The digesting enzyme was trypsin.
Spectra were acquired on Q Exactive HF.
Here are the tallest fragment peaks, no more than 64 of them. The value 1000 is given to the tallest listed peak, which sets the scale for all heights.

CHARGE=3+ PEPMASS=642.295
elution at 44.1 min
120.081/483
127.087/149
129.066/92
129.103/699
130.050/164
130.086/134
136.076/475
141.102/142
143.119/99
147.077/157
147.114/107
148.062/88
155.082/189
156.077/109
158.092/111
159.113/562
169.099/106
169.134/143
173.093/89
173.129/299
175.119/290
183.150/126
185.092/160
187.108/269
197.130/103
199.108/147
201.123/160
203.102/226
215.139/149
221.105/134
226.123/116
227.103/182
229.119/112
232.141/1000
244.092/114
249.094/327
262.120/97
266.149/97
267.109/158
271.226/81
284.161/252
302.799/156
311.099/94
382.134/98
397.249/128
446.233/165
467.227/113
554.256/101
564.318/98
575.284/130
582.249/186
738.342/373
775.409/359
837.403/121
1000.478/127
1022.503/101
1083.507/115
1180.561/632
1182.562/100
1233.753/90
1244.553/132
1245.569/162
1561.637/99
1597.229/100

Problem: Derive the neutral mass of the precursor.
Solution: By the relation M = (m/z − 1.00728) × 3, M is 1923.863 Da.

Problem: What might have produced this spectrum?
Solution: VSIDEHPM[+15.9949]YVYEVDGR, probability 0.99

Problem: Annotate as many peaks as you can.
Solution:
ion	m/z
y2	232.141
y10-CH4SO	1180.561
a2	159.113
Imm-Y	136.076
y6	738.342
y1	175.119
b2	187.108
y4	446.233
y10	1244.553
y5	575.284
y8	1000.478
y7	837.403
y9-CH4SO	1083.507
y1-NH3	158.092
b2-H2O	169.099
internal-DEH	382.134